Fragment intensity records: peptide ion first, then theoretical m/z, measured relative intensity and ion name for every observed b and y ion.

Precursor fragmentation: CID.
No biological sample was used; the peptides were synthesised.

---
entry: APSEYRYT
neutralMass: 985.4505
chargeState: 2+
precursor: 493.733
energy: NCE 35
peaks:
- Mz: 169.097
  h: 8
  ion: "b2"
- Mz: 256.129
  h: 2
  ion: "b3"
- Mz: 283.129
  h: 3
  ion: "y2"
- Mz: 301.650
  h: 1
  ion: "y4^2+"
- Mz: 366.172
  h: 1
  ion: "y5^2+"
- Mz: 385.172
  h: 7
  ion: "b4"
- Mz: 434.203
  h: 12
  ion: "b7^2+"
- Mz: 439.230
  h: 8
  ion: "y3"
- Mz: 458.214
  h: 100
  ion: "y7^2+"
- Mz: 548.235
  h: 1
  ion: "b5"
- Mz: 602.293
  h: 42
  ion: "y4"
- Mz: 704.336
  h: 4
  ion: "b6"
- Mz: 731.336
  h: 14
  ion: "y5"
- Mz: 818.368
  h: 54
  ion: "y6"
- Mz: 867.400
  h: 4
  ion: "b7"
- Mz: 915.421
  h: 2
  ion: "y7"

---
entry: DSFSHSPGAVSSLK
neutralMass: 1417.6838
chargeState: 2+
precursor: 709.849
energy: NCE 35
peaks:
- Mz: 260.197
  h: 2
  ion: "y2"
- Mz: 347.229
  h: 3
  ion: "y3"
- Mz: 350.135
  h: 3
  ion: "b3"
- Mz: 379.659
  h: 1
  ion: "b7^2+"
- Mz: 379.724
  h: 1
  ion: "y8^2+"
- Mz: 408.170
  h: 1
  ion: "b8^2+"
- Mz: 434.261
  h: 14
  ion: "y4"
- Mz: 437.167
  h: 3
  ion: "b4"
- Mz: 491.769
  h: 15
  ion: "y10^2+"
- Mz: 493.222
  h: 3
  ion: "b10^2+"
- Mz: 533.329
  h: 8
  ion: "y5"
- Mz: 535.285
  h: 15
  ion: "y11^2+"
- Mz: 574.226
  h: 21
  ion: "b5"
- Mz: 580.254
  h: 1
  ion: "b12^2+"
- Mz: 604.366
  h: 4
  ion: "y6"
- Mz: 608.820
  h: 15
  ion: "y12^2+"
- Mz: 636.796
  h: 3
  ion: "b13^2+"
- Mz: 652.336
  h: 35
  ion: "y13^2+"
- Mz: 661.258
  h: 65
  ion: "b6"
- Mz: 661.388
  h: 65
  ion: "y7"
- Mz: 758.310
  h: 100
  ion: "b7"
- Mz: 758.441
  h: 100
  ion: "y8"
- Mz: 815.332
  h: 1
  ion: "b8"
- Mz: 845.473
  h: 73
  ion: "y9"
- Mz: 886.369
  h: 6
  ion: "b9"
- Mz: 982.532
  h: 24
  ion: "y10"
- Mz: 985.437
  h: 12
  ion: "b10"
- Mz: 1069.564
  h: 15
  ion: "y11"
- Mz: 1072.469
  h: 3
  ion: "b11"
- Mz: 1159.501
  h: 7
  ion: "b12"
- Mz: 1216.632
  h: 1
  ion: "y12"
- Mz: 1272.585
  h: 8
  ion: "b13"

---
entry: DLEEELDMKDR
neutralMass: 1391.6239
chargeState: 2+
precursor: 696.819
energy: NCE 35
peaks:
- Mz: 229.118
  h: 13
  ion: "b2"
- Mz: 290.146
  h: 14
  ion: "y2"
- Mz: 332.658
  h: 1
  ion: "y5^2+"
- Mz: 358.161
  h: 15
  ion: "b3"
- Mz: 389.200
  h: 3
  ion: "y6^2+"
- Mz: 418.241
  h: 17
  ion: "y3"
- Mz: 453.721
  h: 7
  ion: "y7^2+"
- Mz: 487.203
  h: 18
  ion: "b4"
- Mz: 518.242
  h: 38
  ion: "y8^2+"
- Mz: 549.281
  h: 91
  ion: "y4"
- Mz: 552.250
  h: 2
  ion: "b9^2+"
- Mz: 582.764
  h: 72
  ion: "y9^2+"
- Mz: 609.763
  h: 2
  ion: "b10^2+"
- Mz: 616.246
  h: 29
  ion: "b5"
- Mz: 639.306
  h: 97
  ion: "y10^2+"
- Mz: 664.308
  h: 100
  ion: "y5"
- Mz: 729.330
  h: 14
  ion: "b6"
- Mz: 777.392
  h: 80
  ion: "y6"
- Mz: 844.357
  h: 22
  ion: "b7"
- Mz: 906.435
  h: 76
  ion: "y7"
- Mz: 975.398
  h: 9
  ion: "b8"
- Mz: 1035.478
  h: 71
  ion: "y8"
- Mz: 1103.493
  h: 2
  ion: "b9"
- Mz: 1164.520
  h: 31
  ion: "y9"
- Mz: 1218.519
  h: 39
  ion: "b10"

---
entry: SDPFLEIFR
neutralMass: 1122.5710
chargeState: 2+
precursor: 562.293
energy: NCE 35
peaks:
- Mz: 175.119
  h: 1
  ion: "y1"
- Mz: 203.066
  h: 2
  ion: "b2"
- Mz: 300.119
  h: 1
  ion: "b3"
- Mz: 322.187
  h: 3
  ion: "y2"
- Mz: 339.203
  h: 1
  ion: "y5^2+"
- Mz: 412.737
  h: 1
  ion: "y6^2+"
- Mz: 435.271
  h: 3
  ion: "y3"
- Mz: 447.187
  h: 2
  ion: "b4"
- Mz: 461.263
  h: 100
  ion: "y7^2+"
- Mz: 518.777
  h: 1
  ion: "y8^2+"
- Mz: 560.271
  h: 1
  ion: "b5"
- Mz: 677.398
  h: 3
  ion: "y5"
- Mz: 689.314
  h: 2
  ion: "b6"
- Mz: 802.398
  h: 2
  ion: "b7"
- Mz: 824.466
  h: 1
  ion: "y6"
- Mz: 921.519
  h: 7
  ion: "y7"
- Mz: 949.467
  h: 1
  ion: "b8"
- Mz: 1036.546
  h: 1
  ion: "y8"

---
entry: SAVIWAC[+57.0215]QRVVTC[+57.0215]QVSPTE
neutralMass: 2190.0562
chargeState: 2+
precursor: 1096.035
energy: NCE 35
peaks:
- Mz: 346.161
  h: 21
  ion: "y3"
- Mz: 371.229
  h: 1
  ion: "b4"
- Mz: 433.193
  h: 43
  ion: "y4"
- Mz: 532.261
  h: 4
  ion: "y5"
- Mz: 557.308
  h: 2
  ion: "b5"
- Mz: 586.306
  h: 1
  ion: "b10^2+"
- Mz: 628.345
  h: 2
  ion: "b6"
- Mz: 635.840
  h: 1
  ion: "b11^2+"
- Mz: 638.322
  h: 1
  ion: "y11^2+"
- Mz: 660.320
  h: 18
  ion: "y6"
- Mz: 702.351
  h: 1
  ion: "y12^2+"
- Mz: 766.379
  h: 1
  ion: "b13^2+"
- Mz: 782.366
  h: 1
  ion: "y13^2+"
- Mz: 788.376
  h: 2
  ion: "b7"
- Mz: 820.351
  h: 20
  ion: "y7"
- Mz: 830.408
  h: 6
  ion: "b14^2+"
- Mz: 879.943
  h: 19
  ion: "b15^2+"
- Mz: 910.925
  h: 4
  ion: "y15^2+"
- Mz: 916.435
  h: 3
  ion: "b8"
- Mz: 921.398
  h: 67
  ion: "y8"
- Mz: 923.459
  h: 26
  ion: "b16^2+"
- Mz: 971.985
  h: 2
  ion: "b17^2+"
- Mz: 1017.001
  h: 3
  ion: "y17^2+"
- Mz: 1020.467
  h: 13
  ion: "y9"
- Mz: 1052.519
  h: 6
  ion: "y18^2+"
- Mz: 1072.536
  h: 11
  ion: "b9"
- Mz: 1119.535
  h: 4
  ion: "y10"
- Mz: 1171.604
  h: 19
  ion: "b10"
- Mz: 1270.672
  h: 100
  ion: "b11"
- Mz: 1275.636
  h: 5
  ion: "y11"
- Mz: 1371.720
  h: 27
  ion: "b12"
- Mz: 1531.751
  h: 26
  ion: "b13"
- Mz: 1563.725
  h: 5
  ion: "y13"
- Mz: 1634.762
  h: 5
  ion: "y14"
- Mz: 1659.809
  h: 7
  ion: "b14"
- Mz: 1758.878
  h: 54
  ion: "b15"
- Mz: 1820.842
  h: 2
  ion: "y15"
- Mz: 1845.910
  h: 38
  ion: "b16"

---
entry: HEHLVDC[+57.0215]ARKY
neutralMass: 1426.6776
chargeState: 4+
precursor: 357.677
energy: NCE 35
peaks:
- Mz: 134.058
  h: 1
  ion: "b2^2+"
- Mz: 135.394
  h: 1
  ion: "b3^3+"
- Mz: 173.089
  h: 1
  ion: "b4^3+"
- Mz: 179.776
  h: 1
  ion: "y4^3+"
- Mz: 182.081
  h: 5
  ion: "y1"
- Mz: 202.587
  h: 13
  ion: "b3^2+"
- Mz: 206.112
  h: 1
  ion: "b5^3+"
- Mz: 233.120
  h: 1
  ion: "y5^3+"
- Mz: 233.642
  h: 1
  ion: "y3^2+"
- Mz: 259.130
  h: 12
  ion: "b4^2+"
- Mz: 267.109
  h: 11
  ion: "b2"
- Mz: 269.161
  h: 1
  ion: "y4^2+"
- Mz: 271.462
  h: 1
  ion: "y6^3+"
- Mz: 297.797
  h: 1
  ion: "b7^3+"
- Mz: 304.485
  h: 1
  ion: "y7^3+"
- Mz: 308.664
  h: 8
  ion: "b5^2+"
- Mz: 310.176
  h: 2
  ion: "y2"
- Mz: 321.476
  h: 1
  ion: "b8^3+"
- Mz: 342.180
  h: 44
  ion: "y8^3+"
- Mz: 349.176
  h: 52
  ion: "y5^2+"
- Mz: 366.177
  h: 20
  ion: "b6^2+"
- Mz: 373.510
  h: 8
  ion: "b9^3+"
- Mz: 387.866
  h: 3
  ion: "y9^3+"
- Mz: 404.168
  h: 24
  ion: "b3"
- Mz: 406.690
  h: 69
  ion: "y6^2+"
- Mz: 416.208
  h: 1
  ion: "b10^3+"
- Mz: 430.880
  h: 6
  ion: "y10^3+"
- Mz: 446.193
  h: 3
  ion: "b7^2+"
- Mz: 456.224
  h: 100
  ion: "y7^2+"
- Mz: 466.277
  h: 2
  ion: "y3"
- Mz: 512.766
  h: 20
  ion: "y8^2+"
- Mz: 517.252
  h: 11
  ion: "b4"
- Mz: 537.314
  h: 2
  ion: "y4"
- Mz: 559.762
  h: 1
  ion: "b9^2+"
- Mz: 581.295
  h: 1
  ion: "y9^2+"
- Mz: 616.320
  h: 1
  ion: "b5"
- Mz: 645.817
  h: 1
  ion: "y10^2+"
- Mz: 697.345
  h: 2
  ion: "y5"
- Mz: 731.347
  h: 2
  ion: "b6"
- Mz: 812.372
  h: 1
  ion: "y6"

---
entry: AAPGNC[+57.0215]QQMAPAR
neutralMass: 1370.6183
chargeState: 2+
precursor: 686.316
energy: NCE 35
peaks:
- Mz: 240.134
  h: 1
  ion: "b3"
- Mz: 246.156
  h: 1
  ion: "y2"
- Mz: 297.156
  h: 1
  ion: "b4"
- Mz: 337.176
  h: 1
  ion: "y6^2+"
- Mz: 343.209
  h: 5
  ion: "y3"
- Mz: 401.205
  h: 1
  ion: "y7^2+"
- Mz: 411.199
  h: 1
  ion: "b5"
- Mz: 414.246
  h: 3
  ion: "y4"
- Mz: 481.221
  h: 1
  ion: "y8^2+"
- Mz: 538.242
  h: 1
  ion: "y9^2+"
- Mz: 545.286
  h: 1
  ion: "y5"
- Mz: 571.229
  h: 1
  ion: "b6"
- Mz: 615.279
  h: 100
  ion: "y11^2+"
- Mz: 650.798
  h: 1
  ion: "y12^2+"
- Mz: 673.345
  h: 2
  ion: "y6"
- Mz: 699.288
  h: 1
  ion: "b7"
- Mz: 801.404
  h: 1
  ion: "y7"
- Mz: 827.346
  h: 1
  ion: "b8"
- Mz: 958.387
  h: 2
  ion: "b9"
- Mz: 961.434
  h: 1
  ion: "y8"
- Mz: 1029.424
  h: 6
  ion: "b10"
- Mz: 1126.477
  h: 1
  ion: "b11"
- Mz: 1132.499
  h: 1
  ion: "y10"
- Mz: 1197.514
  h: 1
  ion: "b12"
- Mz: 1229.551
  h: 1
  ion: "y11"

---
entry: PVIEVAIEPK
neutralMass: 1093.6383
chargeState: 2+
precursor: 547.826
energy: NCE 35
peaks:
- Mz: 197.128
  h: 22
  ion: "b2"
- Mz: 244.166
  h: 17
  ion: "y2"
- Mz: 279.168
  h: 1
  ion: "y5^2+"
- Mz: 310.213
  h: 9
  ion: "b3"
- Mz: 373.208
  h: 8
  ion: "y3"
- Mz: 393.224
  h: 2
  ion: "y7^2+"
- Mz: 439.255
  h: 14
  ion: "b4"
- Mz: 449.766
  h: 2
  ion: "y8^2+"
- Mz: 486.292
  h: 10
  ion: "y4"
- Mz: 499.300
  h: 1
  ion: "y9^2+"
- Mz: 538.324
  h: 10
  ion: "b5"
- Mz: 557.329
  h: 18
  ion: "y5"
- Mz: 609.361
  h: 13
  ion: "b6"
- Mz: 656.398
  h: 24
  ion: "y6"
- Mz: 722.445
  h: 12
  ion: "b7"
- Mz: 785.440
  h: 38
  ion: "y7"
- Mz: 851.487
  h: 16
  ion: "b8"
- Mz: 898.524
  h: 100
  ion: "y8"
- Mz: 948.540
  h: 1
  ion: "b9"
- Mz: 997.593
  h: 7
  ion: "y9"

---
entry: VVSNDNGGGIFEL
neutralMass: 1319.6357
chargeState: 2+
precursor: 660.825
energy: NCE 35
peaks:
- Mz: 199.144
  h: 1
  ion: "b2"
- Mz: 261.145
  h: 18
  ion: "y2"
- Mz: 286.176
  h: 7
  ion: "b3"
- Mz: 400.219
  h: 5
  ion: "b4"
- Mz: 408.213
  h: 50
  ion: "y3"
- Mz: 515.246
  h: 21
  ion: "b5"
- Mz: 521.297
  h: 10
  ion: "y4"
- Mz: 578.318
  h: 14
  ion: "y5"
- Mz: 629.289
  h: 64
  ion: "b6"
- Mz: 635.340
  h: 16
  ion: "y6"
- Mz: 686.310
  h: 6
  ion: "b7"
- Mz: 692.361
  h: 23
  ion: "y7"
- Mz: 743.332
  h: 14
  ion: "b8"
- Mz: 800.353
  h: 14
  ion: "b9"
- Mz: 806.404
  h: 17
  ion: "y8"
- Mz: 913.437
  h: 100
  ion: "b10"
- Mz: 921.431
  h: 7
  ion: "y9"
- Mz: 1035.474
  h: 7
  ion: "y10"
- Mz: 1060.506
  h: 69
  ion: "b11"
- Mz: 1122.506
  h: 3
  ion: "y11"
- Mz: 1189.548
  h: 29
  ion: "b12"

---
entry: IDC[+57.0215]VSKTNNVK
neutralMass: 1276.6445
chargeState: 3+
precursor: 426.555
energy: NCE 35
peaks:
- Mz: 147.113
  h: 1
  ion: "y1"
- Mz: 229.118
  h: 8
  ion: "b2"
- Mz: 246.181
  h: 1
  ion: "y2"
- Mz: 288.161
  h: 1
  ion: "y5^2+"
- Mz: 352.176
  h: 3
  ion: "b6^2+"
- Mz: 352.208
  h: 3
  ion: "y6^2+"
- Mz: 360.224
  h: 1
  ion: "y3"
- Mz: 389.149
  h: 6
  ion: "b3"
- Mz: 395.725
  h: 8
  ion: "y7^2+"
- Mz: 445.259
  h: 11
  ion: "y8^2+"
- Mz: 459.721
  h: 1
  ion: "b8^2+"
- Mz: 474.267
  h: 1
  ion: "y4"
- Mz: 488.217
  h: 1
  ion: "b4"
- Mz: 516.743
  h: 6
  ion: "b9^2+"
- Mz: 525.274
  h: 46
  ion: "y9^2+"
- Mz: 575.249
  h: 4
  ion: "b5"
- Mz: 575.315
  h: 4
  ion: "y5"
- Mz: 582.788
  h: 100
  ion: "y10^2+"
- Mz: 703.344
  h: 2
  ion: "b6"
- Mz: 703.410
  h: 2
  ion: "y6"
- Mz: 790.442
  h: 1
  ion: "y7"
- Mz: 804.392
  h: 1
  ion: "b7"
- Mz: 889.510
  h: 1
  ion: "y8"
- Mz: 918.435
  h: 1
  ion: "b8"
- Mz: 1032.478
  h: 1
  ion: "b9"